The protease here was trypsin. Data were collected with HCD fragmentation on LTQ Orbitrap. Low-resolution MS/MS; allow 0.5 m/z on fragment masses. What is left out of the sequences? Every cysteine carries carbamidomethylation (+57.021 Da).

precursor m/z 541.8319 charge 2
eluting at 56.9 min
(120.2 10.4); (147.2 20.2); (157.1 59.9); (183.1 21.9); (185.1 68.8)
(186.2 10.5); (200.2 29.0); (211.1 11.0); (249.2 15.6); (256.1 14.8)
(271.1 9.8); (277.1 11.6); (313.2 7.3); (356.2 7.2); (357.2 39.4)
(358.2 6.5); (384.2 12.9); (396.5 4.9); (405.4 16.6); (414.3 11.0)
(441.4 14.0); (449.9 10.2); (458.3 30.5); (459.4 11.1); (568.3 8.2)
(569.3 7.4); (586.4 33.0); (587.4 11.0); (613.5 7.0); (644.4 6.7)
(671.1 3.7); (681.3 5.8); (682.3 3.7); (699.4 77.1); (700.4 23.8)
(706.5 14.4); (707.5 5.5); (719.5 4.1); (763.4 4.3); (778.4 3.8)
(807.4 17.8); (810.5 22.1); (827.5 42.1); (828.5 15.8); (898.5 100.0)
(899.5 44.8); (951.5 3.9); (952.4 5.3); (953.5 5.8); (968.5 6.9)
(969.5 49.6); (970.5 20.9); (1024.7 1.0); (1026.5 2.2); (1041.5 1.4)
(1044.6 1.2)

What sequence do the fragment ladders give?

A precursor at m/z 541.8319 with charge 2+ means a neutral mass of 1081.649 Da.

In the y series, reading runs from the C-terminus and begins at water plus a proton (19.018):
y1 147.2: +128.2 = K/Q
y3 357.2: +210.0 = a gap that fits L/I + P (order open)
y4 458.3: +101.1 = T
y5 586.4: +128.1 = K/Q
y6 699.4: +113.0 = L/I
y7 827.5: +128.1 = K/Q
y8 898.5: +71.0 = A
y9 969.5: +71.0 = A
Difference between MH+ and the last y ion: 113.2 = L/I

b series (read from the N-terminus; start 1.007, a proton):
b2 185.1: +184.1 = a gap that fits A + L/I, or P + S (order open)
b3 256.1: +71.0 = A
b4 384.2: +128.1 = K/Q

What the steps support is LAA(K/Q)L(K/Q)T<210.0>(K/Q); they leave the rest open. Mass does not tell L from I, so L stands for either.

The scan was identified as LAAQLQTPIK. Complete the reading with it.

PI accounts for the 210.0 gap (calc. 210.137).
Peptide mass: 1081.650 Da (calculated).

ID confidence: high, 99%
Peak labels:
  898.5 y8
  699.4 y6
  185.1 b2
  157.1 a2
  969.5 y9
  899.5 y8 isotope
  827.5 y7
  357.2 y3
  586.4 y5
  458.3 y4
  700.4 y6 isotope
  810.5 y7-17
  970.5 y9 isotope
  147.2 y1
  405.4 y7-18^2+
  828.5 y7 isotope
  256.1 b3
  384.2 b4
  459.4 y4 isotope
  587.4 y5 isotope
  414.3 y7^2+
  449.9 y8^2+
  568.3 y5-18
  356.2 a4
  358.2 y3 isotope
  681.3 y6-18
  952.4 y9-17
  951.5 y9-18